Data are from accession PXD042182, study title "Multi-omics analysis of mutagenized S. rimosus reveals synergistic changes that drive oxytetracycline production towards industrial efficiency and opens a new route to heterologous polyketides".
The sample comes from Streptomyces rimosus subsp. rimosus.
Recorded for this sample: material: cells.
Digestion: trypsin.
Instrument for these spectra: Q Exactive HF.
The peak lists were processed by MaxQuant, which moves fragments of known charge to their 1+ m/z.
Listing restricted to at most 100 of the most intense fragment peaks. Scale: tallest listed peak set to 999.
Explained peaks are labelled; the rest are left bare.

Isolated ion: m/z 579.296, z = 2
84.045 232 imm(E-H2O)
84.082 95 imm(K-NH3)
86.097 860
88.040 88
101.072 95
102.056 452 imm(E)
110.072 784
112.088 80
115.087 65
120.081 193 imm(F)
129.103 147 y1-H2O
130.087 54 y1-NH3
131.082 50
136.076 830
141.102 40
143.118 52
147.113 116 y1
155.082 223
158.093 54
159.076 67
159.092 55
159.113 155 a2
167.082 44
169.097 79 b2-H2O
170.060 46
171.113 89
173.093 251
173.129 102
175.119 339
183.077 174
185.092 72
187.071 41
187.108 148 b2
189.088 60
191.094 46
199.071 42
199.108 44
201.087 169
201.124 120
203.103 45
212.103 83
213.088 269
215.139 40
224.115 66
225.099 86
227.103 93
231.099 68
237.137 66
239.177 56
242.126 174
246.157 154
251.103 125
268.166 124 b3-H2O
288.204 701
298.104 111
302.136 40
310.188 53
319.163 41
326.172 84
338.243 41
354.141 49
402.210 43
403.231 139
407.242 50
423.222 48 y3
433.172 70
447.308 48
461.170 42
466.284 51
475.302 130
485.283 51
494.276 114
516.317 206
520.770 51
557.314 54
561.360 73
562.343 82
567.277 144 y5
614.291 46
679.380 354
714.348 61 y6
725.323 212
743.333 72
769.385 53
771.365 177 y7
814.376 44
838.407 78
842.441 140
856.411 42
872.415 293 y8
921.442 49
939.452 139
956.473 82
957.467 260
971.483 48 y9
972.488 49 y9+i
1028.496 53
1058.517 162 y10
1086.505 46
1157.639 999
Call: VSVTGFGSFEK (prob. 90%)
Calculated monoisotopic mass: 1156.5764 Da
Cleavages seen: 8 of 10
From protein: DNA-binding protein (SRIMR7_11350, A0ABY3YXR5)
Residues: 41-51
Measured neutral mass: 1156.577 Da
Order not shown by the fragments: G7-S8, F9-E10